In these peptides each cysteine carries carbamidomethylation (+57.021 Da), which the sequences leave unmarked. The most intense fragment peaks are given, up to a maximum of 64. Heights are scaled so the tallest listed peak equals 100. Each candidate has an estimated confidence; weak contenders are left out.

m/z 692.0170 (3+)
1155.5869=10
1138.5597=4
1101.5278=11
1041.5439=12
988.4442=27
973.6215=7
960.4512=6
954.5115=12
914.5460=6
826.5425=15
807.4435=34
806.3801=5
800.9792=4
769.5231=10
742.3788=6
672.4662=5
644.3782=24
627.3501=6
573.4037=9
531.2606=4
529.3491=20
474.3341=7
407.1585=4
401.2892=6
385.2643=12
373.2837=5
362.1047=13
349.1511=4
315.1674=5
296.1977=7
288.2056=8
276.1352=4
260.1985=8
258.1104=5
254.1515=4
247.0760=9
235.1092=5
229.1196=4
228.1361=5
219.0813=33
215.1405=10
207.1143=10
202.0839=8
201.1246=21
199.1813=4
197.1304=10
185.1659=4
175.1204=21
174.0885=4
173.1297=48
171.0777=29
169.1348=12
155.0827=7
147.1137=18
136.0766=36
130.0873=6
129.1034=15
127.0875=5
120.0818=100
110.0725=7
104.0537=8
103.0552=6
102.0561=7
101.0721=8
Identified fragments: 101.07: imm. Q | 102.06: imm. E | 120.08: imm. F | 136.08: imm. Y | 173.13: a2 | 174.09: NS-CO internal | 175.12: y1 | 201.12: b2 | 202.08: NS internal | 207.11: SF-CO internal | 228.14: LN internal | 235.11: SF internal | 258.11: QE internal | 276.14: FQ internal | 288.21: y2 | 315.17: b3 | 349.15: NSF internal | 401.29: y3 | 407.16: YDQ internal | 529.35: y4 | 531.26: b5-H2O | 627.35: y5-NH3 | 644.38: y5 | 806.38: b7 | 807.44: y6 | 954.51: y7 | 1041.54: y8 | 1138.56: y9-NH3 | 1155.59: y9
Possible identities:
* SLNSFQELNSFYDQILR | 0.99
Modified residues: none
Molecular formula: C93H140N24O30
Calculated mass: 2073.0167 Da
Mass error: +6.0 ppm
Share of listed intensity explained: 56%
Cleavages seen: 12 of 16
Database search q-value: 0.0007
Protein: Ras-like protein 1 (RAS1, Q59XU5)

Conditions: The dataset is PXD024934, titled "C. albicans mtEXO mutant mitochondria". The biological source of the sample is Candida albicans. Conditions of this sample: material: isolated mitochondria; extract: FASP trypsin digest. Proteins were subjected to digestion with trypsin. Fragmentation: HCD; instrument: LTQ Orbitrap Elite.